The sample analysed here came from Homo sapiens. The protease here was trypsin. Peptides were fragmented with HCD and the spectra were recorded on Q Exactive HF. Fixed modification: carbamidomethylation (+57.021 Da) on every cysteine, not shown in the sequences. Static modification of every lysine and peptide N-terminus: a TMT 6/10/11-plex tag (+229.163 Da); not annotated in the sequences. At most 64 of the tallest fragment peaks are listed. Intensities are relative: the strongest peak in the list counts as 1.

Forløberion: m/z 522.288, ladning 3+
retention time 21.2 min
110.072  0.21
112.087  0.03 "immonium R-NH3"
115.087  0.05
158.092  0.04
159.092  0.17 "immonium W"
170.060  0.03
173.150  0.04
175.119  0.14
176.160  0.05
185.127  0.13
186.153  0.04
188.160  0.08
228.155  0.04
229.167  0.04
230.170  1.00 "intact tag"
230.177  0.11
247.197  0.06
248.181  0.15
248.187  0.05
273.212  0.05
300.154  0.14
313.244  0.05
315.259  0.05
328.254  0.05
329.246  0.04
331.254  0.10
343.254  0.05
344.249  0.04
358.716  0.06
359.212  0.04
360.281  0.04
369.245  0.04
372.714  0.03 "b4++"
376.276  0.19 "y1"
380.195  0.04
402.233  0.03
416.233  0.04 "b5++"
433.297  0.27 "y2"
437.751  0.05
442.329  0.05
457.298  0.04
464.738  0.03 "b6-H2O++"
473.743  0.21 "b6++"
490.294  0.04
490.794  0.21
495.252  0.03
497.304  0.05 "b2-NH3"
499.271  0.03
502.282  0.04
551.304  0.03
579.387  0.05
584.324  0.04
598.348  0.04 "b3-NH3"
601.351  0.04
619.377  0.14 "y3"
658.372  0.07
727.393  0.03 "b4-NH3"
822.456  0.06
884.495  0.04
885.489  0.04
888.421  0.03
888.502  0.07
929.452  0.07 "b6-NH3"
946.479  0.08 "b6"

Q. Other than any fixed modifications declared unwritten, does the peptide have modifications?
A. No, none to report.

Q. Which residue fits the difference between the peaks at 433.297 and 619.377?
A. A gap of 186.080 fits tryptophan (W), residue mass 186.079.

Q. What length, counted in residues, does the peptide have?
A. Length: 9 residues.

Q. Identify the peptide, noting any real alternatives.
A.
1. RQTESDWGK, 99%